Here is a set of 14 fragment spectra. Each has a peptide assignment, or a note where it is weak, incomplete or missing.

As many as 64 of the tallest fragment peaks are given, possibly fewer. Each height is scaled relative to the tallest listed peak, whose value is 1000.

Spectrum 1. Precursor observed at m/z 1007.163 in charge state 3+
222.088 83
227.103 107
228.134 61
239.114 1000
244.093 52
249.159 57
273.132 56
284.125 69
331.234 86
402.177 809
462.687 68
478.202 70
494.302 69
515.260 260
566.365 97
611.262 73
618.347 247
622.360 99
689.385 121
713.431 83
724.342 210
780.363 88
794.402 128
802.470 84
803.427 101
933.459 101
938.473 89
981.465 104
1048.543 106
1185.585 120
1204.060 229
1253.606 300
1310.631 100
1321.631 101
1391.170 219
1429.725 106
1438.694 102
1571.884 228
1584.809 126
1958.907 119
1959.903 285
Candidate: THYIVGYNLPSYEYLYNLGDQYALK with a sodium ion in place of a proton (+21.982 Da); the site is not settled, 40%
Fragment ions:
m/z 331.234: y3
m/z 494.302: y4
m/z 622.360: y5
m/z 794.402: y7
m/z 1958.907: y16
m/z 1391.170: y23^2
m/z 239.114: b2
m/z 402.177: b3
m/z 515.260: b4
m/z 780.363: b13^2
m/z 228.134: int(NL)
m/z 244.093: int(DQ)

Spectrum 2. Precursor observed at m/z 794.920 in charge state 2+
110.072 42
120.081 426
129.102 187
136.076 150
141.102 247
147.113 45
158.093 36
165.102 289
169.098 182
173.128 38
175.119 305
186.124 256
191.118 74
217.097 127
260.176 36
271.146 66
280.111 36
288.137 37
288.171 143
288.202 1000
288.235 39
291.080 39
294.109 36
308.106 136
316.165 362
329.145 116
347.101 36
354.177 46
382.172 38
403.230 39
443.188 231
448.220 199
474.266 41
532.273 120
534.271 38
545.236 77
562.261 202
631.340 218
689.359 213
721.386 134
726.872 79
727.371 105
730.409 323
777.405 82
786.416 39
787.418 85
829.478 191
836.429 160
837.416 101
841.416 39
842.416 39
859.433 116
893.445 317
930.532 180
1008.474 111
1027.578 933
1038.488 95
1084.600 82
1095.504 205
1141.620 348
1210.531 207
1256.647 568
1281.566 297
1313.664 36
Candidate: FK(+57.02)DNPTVVVEDLR, 55% or (+57.02)-FKDNPTVVVEDLR, 20%
The fragments leave the site open.
Fragment ions for the leading candidate:
m/z 175.119: y1
m/z 288.202: y2
m/z 403.230: y3
m/z 532.273: y4
m/z 631.340: y5
m/z 730.409: y6
m/z 829.478: y7
m/z 930.532: y8
m/z 1027.578: y9
m/z 1141.620: y10
m/z 1256.647: y11
m/z 721.386: y12^2
m/z 448.220: b3
m/z 562.261: b4
m/z 859.433: b7
m/z 158.093: y1-NH3
m/z 316.165: b2-NH3
m/z 545.236: b4-NH3
m/z 841.416: b7-H2O
m/z 120.081: imm(F)
m/z 842.416: b7-H2O M+1

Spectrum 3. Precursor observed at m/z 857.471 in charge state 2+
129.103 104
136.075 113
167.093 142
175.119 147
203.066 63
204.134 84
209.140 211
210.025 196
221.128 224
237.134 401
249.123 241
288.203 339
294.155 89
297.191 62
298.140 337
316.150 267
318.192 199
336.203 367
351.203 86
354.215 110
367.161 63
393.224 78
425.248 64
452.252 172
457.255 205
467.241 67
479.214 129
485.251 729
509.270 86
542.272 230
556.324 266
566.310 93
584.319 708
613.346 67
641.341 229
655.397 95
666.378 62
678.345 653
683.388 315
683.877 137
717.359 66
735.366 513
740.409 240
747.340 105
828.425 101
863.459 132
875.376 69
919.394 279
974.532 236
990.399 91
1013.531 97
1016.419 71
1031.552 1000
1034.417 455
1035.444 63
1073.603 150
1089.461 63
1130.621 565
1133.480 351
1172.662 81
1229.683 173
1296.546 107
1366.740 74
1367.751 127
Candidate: unassigned

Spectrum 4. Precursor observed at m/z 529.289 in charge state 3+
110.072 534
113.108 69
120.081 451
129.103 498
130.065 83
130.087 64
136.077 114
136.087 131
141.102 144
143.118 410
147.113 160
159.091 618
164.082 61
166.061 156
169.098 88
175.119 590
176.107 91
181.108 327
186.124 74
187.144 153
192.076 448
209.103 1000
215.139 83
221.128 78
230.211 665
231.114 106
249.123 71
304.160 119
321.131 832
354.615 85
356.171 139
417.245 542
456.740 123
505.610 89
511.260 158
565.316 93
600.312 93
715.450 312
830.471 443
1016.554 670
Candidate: AHFTIWDK(+57.02)LLER, 70%
Fragment ions:
m/z 175.119: y1
m/z 304.160: y2
m/z 417.245: y3
m/z 715.450: y5
m/z 830.471: y6
m/z 1016.554: y7
m/z 565.316: y8^2
m/z 505.610: y11^3
m/z 209.103: b2
m/z 356.171: b3
m/z 181.108: a2
m/z 187.144: int(TI-CO)
m/z 215.139: int(TI)
m/z 221.128: int(FT-CO)
m/z 231.114: int(FT-H2O)
m/z 249.123: int(FT)
m/z 600.312: int(IWDK(+57.02))
m/z 110.072: imm(H)
m/z 120.081: imm(F)
m/z 159.091: imm(W)

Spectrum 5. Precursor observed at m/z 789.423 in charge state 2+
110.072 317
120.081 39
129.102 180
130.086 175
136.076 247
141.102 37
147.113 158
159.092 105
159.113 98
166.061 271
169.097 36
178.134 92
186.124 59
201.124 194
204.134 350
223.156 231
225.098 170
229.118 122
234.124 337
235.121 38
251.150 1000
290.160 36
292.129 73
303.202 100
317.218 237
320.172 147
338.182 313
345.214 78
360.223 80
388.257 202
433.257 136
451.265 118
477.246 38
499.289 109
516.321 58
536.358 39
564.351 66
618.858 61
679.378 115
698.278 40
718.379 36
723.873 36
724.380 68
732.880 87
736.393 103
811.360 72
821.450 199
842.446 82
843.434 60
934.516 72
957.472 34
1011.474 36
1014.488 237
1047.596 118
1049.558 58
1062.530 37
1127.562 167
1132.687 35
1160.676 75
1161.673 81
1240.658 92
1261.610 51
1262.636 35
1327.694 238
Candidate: unassigned

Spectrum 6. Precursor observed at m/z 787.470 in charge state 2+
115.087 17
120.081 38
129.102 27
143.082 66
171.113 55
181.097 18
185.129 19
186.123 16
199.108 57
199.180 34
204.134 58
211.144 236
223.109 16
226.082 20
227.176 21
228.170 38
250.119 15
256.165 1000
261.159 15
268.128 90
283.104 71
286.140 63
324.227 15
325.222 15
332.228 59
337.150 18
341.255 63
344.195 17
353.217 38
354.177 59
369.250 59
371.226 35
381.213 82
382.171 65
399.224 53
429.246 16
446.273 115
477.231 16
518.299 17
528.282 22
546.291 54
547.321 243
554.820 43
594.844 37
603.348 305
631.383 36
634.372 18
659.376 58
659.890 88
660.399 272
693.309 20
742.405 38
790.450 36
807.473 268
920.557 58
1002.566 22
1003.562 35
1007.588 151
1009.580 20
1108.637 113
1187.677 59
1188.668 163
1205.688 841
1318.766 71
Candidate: AAILPTSIFLTNKK(+57.02), 60% or AAILPTSIFLTNK(+57.02)K, 15%
The fragments leave the site open.
Fragment ions for the leading candidate:
m/z 204.134: y1
m/z 332.228: y2
m/z 446.273: y3
m/z 547.321: y4
m/z 660.399: y5
m/z 807.473: y6
m/z 920.557: y7
m/z 1007.588: y8
m/z 1108.637: y9
m/z 554.820: y9^2
m/z 1205.688: y10
m/z 603.348: y10^2
m/z 1318.766: y11
m/z 659.890: y11^2
m/z 143.082: b2
m/z 256.165: b3
m/z 369.250: b4
m/z 186.123: y1-H2O
m/z 429.246: y3-NH3
m/z 790.450: y6-NH3
m/z 1187.677: y10-H2O
m/z 1188.668: y10-NH3
m/z 115.087: a2
m/z 228.170: a3
m/z 341.255: a4
m/z 171.113: int(PT-CO)
m/z 181.097: int(PT-H2O)
m/z 185.129: int(AI)
m/z 199.108: int(PT)
m/z 199.180: int(IL-CO)
m/z 211.144: int(LP)
m/z 227.176: int(IL)
m/z 261.159: int(IF)
m/z 268.128: int(PTS-H2O)
m/z 286.140: int(PTS)
m/z 324.227: int(ILP)
m/z 344.195: int(TNK)
m/z 399.224: int(LPTS)
m/z 546.291: int(PTSIF)
m/z 659.376: int(PTSIFL)
m/z 120.081: imm(F)

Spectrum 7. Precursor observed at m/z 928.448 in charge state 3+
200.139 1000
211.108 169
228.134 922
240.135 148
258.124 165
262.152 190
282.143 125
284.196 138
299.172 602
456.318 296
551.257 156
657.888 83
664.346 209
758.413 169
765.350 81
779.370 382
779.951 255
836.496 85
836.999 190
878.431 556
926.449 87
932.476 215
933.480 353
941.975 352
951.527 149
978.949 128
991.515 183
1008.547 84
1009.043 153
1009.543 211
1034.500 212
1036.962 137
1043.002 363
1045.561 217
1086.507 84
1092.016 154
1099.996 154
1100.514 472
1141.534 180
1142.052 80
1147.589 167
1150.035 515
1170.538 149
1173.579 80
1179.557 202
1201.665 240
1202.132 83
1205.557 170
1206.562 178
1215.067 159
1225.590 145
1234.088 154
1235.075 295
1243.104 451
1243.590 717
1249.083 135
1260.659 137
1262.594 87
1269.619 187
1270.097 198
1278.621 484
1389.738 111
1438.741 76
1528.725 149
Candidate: no confident match

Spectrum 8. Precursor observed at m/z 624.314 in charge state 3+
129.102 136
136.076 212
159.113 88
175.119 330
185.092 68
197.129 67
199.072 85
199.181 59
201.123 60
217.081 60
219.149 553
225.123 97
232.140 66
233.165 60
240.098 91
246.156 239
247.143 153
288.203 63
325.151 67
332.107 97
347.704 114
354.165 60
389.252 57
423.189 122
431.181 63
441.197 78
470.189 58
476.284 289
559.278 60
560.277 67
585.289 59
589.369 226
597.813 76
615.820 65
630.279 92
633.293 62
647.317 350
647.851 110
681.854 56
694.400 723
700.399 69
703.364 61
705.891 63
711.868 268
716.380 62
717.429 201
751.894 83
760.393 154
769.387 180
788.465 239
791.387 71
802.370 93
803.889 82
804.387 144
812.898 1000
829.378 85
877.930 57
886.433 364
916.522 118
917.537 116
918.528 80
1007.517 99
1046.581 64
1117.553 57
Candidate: VFSDEVQQQAQLSTIR plus a sodium ion in place of a proton (+21.982 Da), site not determined, 90%
Species: Homo sapiens
Fragment ions:
m/z 175.119: y1
m/z 288.203: y2
m/z 389.252: y3
m/z 476.284: y4
m/z 589.369: y5
m/z 717.429: y6
m/z 788.465: y7
m/z 916.522: y8
m/z 711.868: y12^2
m/z 769.387: y13^2
m/z 812.898: y14^2
m/z 886.433: y15^2
m/z 247.143: b2
m/z 700.399: y6-NH3
m/z 703.364: y12-NH3^2
m/z 803.889: y14-H2O^2
m/z 804.387: y14-NH3^2
m/z 877.930: y15-NH3^2
m/z 219.149: a2
m/z 201.123: int(LS)

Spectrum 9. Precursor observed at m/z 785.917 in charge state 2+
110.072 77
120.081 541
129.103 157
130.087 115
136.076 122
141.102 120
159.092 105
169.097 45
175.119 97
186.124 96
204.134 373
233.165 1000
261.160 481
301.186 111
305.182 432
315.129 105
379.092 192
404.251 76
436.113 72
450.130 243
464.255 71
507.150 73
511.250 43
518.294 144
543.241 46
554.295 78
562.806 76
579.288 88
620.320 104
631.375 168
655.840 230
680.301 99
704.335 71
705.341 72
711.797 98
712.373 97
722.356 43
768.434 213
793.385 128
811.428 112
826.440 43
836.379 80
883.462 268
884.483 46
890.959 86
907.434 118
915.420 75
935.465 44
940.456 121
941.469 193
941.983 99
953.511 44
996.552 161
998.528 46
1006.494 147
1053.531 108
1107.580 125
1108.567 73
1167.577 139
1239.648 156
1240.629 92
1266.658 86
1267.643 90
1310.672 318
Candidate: unknown

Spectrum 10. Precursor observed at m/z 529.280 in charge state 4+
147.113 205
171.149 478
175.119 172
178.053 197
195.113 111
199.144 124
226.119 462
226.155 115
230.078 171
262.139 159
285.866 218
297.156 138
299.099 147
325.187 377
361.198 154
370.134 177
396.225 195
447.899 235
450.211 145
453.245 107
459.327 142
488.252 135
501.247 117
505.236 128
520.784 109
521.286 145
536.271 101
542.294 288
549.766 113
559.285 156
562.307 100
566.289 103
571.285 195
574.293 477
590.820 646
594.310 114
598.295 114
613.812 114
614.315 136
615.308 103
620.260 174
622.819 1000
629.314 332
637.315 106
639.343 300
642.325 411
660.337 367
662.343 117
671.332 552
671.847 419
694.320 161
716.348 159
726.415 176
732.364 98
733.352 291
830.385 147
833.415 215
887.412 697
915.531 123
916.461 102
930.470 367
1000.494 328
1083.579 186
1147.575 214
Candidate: APQVYTIPPPKEQM(+15.99)AK(+57.02)DK, 30% or APQVYTIPPPK(+57.02)EQM(+15.99)AKDK, 25% or APQVYTIPPPKE(+57.02)QM(+15.99)AKDK, 15%
The fragments leave the site open.
Fragment ions for the leading candidate:
m/z 147.113: y1
m/z 262.139: y2
m/z 1147.575: y9
m/z 574.293: y9^2
m/z 622.819: y10^2
m/z 447.899: y11^3
m/z 297.156: b3
m/z 396.225: b4
m/z 559.285: b5
m/z 660.337: b6
m/z 1083.579: y9-CH4SO
m/z 542.294: y9-CH4SO^2
m/z 590.820: y10-CH4SO^2
m/z 613.812: y10-H2O^2
m/z 614.315: y10-NH3^2
m/z 662.343: y11-H2O^2
m/z 642.325: b6-H2O
m/z 325.187: int(PQV)
m/z 488.252: int(PQVY)

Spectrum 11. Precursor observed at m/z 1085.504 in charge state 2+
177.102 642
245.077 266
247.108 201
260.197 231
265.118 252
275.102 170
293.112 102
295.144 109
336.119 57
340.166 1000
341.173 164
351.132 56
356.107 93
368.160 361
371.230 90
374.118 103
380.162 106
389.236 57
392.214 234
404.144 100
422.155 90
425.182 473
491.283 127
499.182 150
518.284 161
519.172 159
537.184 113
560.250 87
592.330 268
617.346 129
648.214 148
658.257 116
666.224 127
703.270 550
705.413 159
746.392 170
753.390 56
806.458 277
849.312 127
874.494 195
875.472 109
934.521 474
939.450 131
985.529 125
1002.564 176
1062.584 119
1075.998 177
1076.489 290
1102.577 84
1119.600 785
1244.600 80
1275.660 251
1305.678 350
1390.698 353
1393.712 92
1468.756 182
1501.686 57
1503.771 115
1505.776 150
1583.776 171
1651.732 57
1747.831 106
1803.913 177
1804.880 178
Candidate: EYEDEIDC(+57.02)LQKEVEELK via the M+1 peak, 99%
Chemical formula: C92H145N21O37S
Bond coverage: 13 of 16
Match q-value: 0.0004
Species: Homo sapiens
Fragment ions:
m/z 260.197: y2
m/z 389.236: y3
m/z 518.284: y4
m/z 617.346: y5
m/z 746.392: y6
m/z 874.494: y7
m/z 1002.564: y8
m/z 1275.660: y10
m/z 1390.698: y11
m/z 1503.771: y12
m/z 1747.831: y14
m/z 293.112: b2
m/z 422.155: b3
m/z 537.184: b4
m/z 666.224: b5
m/z 1651.732: b13
m/z 371.230: y3-H2O
m/z 985.529: y8-NH3
m/z 275.102: b2-H2O
m/z 404.144: b3-H2O
m/z 519.172: b4-H2O
m/z 648.214: b5-H2O
m/z 265.118: a2
m/z 1075.998: precursor-H2O^2
m/z 1076.489: precursor-NH3^2
m/z 356.107: int(EDE-H2O)
m/z 374.118: int(EDE)

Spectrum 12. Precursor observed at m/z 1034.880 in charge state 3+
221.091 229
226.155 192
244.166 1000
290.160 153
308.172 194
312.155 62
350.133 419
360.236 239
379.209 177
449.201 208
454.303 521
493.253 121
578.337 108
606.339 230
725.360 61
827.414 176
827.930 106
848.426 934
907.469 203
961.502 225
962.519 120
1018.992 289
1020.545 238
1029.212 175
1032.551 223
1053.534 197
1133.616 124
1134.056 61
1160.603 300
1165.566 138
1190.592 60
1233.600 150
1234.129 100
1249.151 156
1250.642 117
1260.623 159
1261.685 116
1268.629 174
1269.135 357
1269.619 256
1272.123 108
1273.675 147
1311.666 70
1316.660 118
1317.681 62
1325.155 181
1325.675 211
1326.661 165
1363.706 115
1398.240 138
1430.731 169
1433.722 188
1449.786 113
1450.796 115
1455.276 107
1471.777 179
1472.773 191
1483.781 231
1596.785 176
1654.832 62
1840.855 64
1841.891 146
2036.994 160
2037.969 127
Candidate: unassigned

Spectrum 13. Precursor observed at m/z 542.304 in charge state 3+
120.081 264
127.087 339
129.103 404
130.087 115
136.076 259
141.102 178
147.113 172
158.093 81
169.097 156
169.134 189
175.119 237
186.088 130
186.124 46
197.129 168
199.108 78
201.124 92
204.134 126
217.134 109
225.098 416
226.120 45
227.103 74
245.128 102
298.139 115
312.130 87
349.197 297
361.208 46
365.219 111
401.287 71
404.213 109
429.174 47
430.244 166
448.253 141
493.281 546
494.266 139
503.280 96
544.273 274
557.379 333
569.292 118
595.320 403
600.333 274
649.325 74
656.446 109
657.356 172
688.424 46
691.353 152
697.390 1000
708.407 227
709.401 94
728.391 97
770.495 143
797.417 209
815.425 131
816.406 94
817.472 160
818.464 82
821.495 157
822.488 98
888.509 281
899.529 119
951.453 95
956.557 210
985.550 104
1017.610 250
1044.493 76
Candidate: K(+57.02)ADTALASIPPVAEGK, 35% or (+57.02)-KADTALASIPPVAEGK, 25% or KAD(+57.02)TALASIPPVAEGK, 15%
The fragments leave the site open.
Fragment ions for the leading candidate:
m/z 147.113: y1
m/z 204.134: y2
m/z 404.213: y4
m/z 503.280: y5
m/z 600.333: y6
m/z 697.390: y7
m/z 349.197: y7^2
m/z 544.273: b5
m/z 657.356: b6
m/z 728.391: b7
m/z 815.425: b8
m/z 129.103: y1-H2O
m/z 130.087: y1-NH3
m/z 186.124: y2-H2O
m/z 797.417: b8-H2O
m/z 365.219: int(PPVA)

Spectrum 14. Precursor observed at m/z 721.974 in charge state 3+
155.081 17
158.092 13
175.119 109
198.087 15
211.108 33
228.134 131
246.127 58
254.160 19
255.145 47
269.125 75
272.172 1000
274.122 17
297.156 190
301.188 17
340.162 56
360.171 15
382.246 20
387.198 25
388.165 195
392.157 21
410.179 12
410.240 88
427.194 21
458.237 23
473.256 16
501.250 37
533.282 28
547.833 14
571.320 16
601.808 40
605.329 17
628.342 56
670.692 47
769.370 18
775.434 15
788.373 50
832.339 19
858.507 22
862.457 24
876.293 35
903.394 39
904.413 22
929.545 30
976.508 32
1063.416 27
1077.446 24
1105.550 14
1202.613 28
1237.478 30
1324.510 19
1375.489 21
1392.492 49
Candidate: VQC(+57.02)IPGNASC(+71.04)C(+57.02)DC(+57.02)GLADPR, 90%
Chemical formula: C84H138N28O31S4
Bond coverage: 14 of 18
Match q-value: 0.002
Species: Homo sapiens
Fragment ions:
m/z 175.119: y1
m/z 272.172: y2
m/z 387.198: y3
m/z 458.237: y4
m/z 571.320: y5
m/z 628.342: y6
m/z 788.373: y7
m/z 903.394: y8
m/z 1237.478: y10
m/z 1324.510: y11
m/z 832.339: y15^2
m/z 228.134: b2
m/z 388.165: b3
m/z 501.250: b4
m/z 769.370: b7
m/z 158.092: y1-NH3
m/z 254.160: y2-H2O
m/z 255.145: y2-NH3
m/z 211.108: b2-NH3
m/z 360.171: a3
m/z 473.256: a4
m/z 155.081: int(PG)
m/z 246.127: int(C(+57.02)I-CO)
m/z 269.125: int(PGN)
m/z 274.122: int(C(+57.02)I)
m/z 340.162: int(PGNA)
m/z 427.194: int(PGNAS)

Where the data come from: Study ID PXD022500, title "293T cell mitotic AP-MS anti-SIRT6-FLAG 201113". Sample species: Homo sapiens. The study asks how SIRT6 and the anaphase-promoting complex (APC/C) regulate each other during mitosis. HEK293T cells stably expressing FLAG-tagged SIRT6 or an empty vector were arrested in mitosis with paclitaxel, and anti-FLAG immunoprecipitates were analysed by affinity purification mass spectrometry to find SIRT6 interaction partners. Recorded for this sample: strain: HEK293T; material: cells; treatment: paclitaxel (mitotic arrest); time: mitosis; medium: DMEM with 10% fetal bovine serum; extract: anti-FLAG immunoprecipitation, in-gel digest. Proteolysis was carried out with trypsin. Peptides were fragmented with HCD and the spectra were recorded on Q Exactive HF.